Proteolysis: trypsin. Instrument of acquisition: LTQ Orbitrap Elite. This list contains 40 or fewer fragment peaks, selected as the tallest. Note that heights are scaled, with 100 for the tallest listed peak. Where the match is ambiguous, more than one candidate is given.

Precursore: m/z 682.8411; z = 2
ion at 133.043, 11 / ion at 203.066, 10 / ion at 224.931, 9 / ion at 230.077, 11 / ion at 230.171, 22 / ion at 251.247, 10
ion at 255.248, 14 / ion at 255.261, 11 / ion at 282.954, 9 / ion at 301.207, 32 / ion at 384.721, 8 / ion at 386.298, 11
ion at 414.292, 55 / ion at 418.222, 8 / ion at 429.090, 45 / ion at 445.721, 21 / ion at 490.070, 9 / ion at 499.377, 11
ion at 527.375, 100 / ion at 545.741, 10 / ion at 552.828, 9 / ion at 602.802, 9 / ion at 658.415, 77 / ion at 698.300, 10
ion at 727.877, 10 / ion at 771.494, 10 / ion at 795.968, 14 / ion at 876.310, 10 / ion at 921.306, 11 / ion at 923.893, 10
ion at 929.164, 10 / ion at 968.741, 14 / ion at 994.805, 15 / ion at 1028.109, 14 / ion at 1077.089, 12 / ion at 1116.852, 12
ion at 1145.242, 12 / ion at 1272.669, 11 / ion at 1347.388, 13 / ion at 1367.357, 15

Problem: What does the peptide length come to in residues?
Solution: It has 11 residues.

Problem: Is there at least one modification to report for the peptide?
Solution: Yes, namely a TMT 6/10/11-plex tag on the N-terminus and carbamidomethylation on C6.

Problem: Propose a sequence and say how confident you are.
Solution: [TMT6plex]-ALLMLC[Carbamidomethyl]GGDDA, highly likely

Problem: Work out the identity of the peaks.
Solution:
133.04  immonium C(cam)
230.08  GGD internal
230.17  tag ion
301.21  b1
386.30  a2
414.29  b2
499.38  a3
527.38  b3
658.42  b4
771.49  b5

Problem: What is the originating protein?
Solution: Annexin (A0A3Q2DYM4), residues 307 to 317; it is shared, with other genes numbering 1.

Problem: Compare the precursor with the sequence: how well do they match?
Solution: Error in ppm: -0.2 (calculated m/z 682.8412).

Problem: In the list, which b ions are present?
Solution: b1, b2, b3, b4 and b5.

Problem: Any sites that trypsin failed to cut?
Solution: There are none.